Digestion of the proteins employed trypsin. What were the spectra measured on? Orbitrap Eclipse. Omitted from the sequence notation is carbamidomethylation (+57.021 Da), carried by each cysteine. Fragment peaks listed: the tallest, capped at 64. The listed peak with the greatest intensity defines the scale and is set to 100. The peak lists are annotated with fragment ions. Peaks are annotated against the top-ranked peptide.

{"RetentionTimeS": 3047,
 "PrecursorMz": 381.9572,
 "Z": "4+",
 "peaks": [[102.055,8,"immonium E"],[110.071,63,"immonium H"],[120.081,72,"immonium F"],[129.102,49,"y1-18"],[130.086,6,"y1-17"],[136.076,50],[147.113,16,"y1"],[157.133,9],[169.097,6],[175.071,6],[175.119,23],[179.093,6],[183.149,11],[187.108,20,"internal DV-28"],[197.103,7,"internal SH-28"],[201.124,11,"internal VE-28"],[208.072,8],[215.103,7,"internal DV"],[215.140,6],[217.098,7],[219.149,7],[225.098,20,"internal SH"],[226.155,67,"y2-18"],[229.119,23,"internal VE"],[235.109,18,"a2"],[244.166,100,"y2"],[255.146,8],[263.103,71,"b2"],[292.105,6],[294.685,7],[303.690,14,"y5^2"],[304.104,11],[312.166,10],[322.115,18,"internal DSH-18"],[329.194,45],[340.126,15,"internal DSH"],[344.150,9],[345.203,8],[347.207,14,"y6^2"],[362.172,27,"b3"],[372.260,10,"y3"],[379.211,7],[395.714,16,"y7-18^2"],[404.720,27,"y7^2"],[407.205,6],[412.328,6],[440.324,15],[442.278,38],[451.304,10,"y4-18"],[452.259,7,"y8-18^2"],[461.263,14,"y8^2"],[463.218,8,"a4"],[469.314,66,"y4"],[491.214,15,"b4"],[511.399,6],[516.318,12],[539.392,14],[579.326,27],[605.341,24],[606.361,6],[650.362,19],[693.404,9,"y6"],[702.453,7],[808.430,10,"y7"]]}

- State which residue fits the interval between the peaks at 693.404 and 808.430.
  A gap of 115.026 fits aspartate (D), residue mass 115.027.

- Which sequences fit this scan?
  FDVELLDSHPKPK
Est. probability: 99%
Competing matches: none close
Likely co-fragmented peptide: KVLVVYLGPR, charge 3, m/z 381.91; its peaks: 175.119 -> y1; 329.194 -> y3; 440.324 -> b4; 442.278 -> y4; 539.392 -> b5; 605.341 -> y5; 702.453 -> b6